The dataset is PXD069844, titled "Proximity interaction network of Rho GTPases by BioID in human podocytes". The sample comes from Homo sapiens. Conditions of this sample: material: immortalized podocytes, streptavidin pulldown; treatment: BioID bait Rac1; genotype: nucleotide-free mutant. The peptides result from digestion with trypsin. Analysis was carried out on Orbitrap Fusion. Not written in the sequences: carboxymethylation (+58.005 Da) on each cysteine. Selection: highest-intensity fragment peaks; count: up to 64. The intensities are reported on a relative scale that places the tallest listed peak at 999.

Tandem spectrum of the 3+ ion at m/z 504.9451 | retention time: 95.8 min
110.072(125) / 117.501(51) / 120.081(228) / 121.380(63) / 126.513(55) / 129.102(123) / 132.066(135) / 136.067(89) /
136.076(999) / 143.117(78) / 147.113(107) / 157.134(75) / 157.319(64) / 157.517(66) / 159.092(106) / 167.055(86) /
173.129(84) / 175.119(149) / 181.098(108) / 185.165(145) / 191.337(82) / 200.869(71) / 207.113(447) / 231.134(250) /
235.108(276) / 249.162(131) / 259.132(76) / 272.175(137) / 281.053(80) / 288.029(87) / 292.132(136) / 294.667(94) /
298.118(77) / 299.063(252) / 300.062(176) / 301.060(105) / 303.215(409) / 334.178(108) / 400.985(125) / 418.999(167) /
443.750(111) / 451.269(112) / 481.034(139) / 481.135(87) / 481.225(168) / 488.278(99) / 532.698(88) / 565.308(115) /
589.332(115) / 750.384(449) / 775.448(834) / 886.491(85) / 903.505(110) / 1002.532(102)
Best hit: YAVLYQPLFDKR
Reliability: very high
Competing matches: none
Modified residues: none
Chemical formula: C73H109N17O18
Calculated monoisotopic mass: 1511.8136 Da
Bonds covered: 7 of 11
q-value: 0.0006
Source protein: Nucleosome assembly protein 1-like 1 (NAP1L1, P55209)
Taxon: Homo sapiens
Order not shown by the fragments: Y1-A2, L4-Y5, P7-L8, F9-D10
Peak identities: 136.076 immonium Y, 775.448 y6, 207.113 a2, 303.215 y2, 235.108 b2, 120.081 immonium F, 175.119 y1, 565.308 y4, 903.505 y7, 334.178 b3